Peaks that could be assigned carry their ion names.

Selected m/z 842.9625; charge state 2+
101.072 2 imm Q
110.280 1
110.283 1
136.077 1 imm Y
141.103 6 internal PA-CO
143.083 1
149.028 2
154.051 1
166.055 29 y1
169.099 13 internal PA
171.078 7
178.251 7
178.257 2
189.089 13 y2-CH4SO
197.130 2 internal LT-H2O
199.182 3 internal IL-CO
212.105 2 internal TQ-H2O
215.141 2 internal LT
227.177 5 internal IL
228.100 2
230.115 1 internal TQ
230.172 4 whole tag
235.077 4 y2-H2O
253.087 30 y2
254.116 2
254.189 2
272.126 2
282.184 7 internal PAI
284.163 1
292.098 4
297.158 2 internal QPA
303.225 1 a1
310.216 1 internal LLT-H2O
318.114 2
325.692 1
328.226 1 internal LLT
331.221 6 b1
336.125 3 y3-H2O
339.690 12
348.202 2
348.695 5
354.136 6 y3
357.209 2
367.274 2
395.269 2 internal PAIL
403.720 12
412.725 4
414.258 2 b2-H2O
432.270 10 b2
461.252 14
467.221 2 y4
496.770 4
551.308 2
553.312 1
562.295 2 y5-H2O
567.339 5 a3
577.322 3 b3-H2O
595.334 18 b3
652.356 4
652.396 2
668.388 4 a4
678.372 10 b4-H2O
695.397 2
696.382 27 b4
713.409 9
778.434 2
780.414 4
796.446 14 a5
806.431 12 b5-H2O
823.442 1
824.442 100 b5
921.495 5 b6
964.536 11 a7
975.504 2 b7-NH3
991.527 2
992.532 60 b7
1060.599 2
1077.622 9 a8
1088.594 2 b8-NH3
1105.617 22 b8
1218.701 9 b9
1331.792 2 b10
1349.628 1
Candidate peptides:
1. (+229.16)-TTYTQPAILLTSM(+15.99) | 99%
Modified residues: a TMT 6/10/11-plex tag on the N-terminus and oxidation on M13
Calculated mass: 1683.8956 Da
Error: +8.8 ppm
Explained intensity: 79%
Bonds covered: 12 of 12
Source protein: Malonyl CoA-acyl carrier protein transacylase (Dhaf_3818, B8FRS4)

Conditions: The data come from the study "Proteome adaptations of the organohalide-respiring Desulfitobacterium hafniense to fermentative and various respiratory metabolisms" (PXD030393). Taxonomy: Desulfitobacterium hafniense DCB-2. enzyme=trypsin. Acquisition: HCD on Orbitrap Fusion Lumos.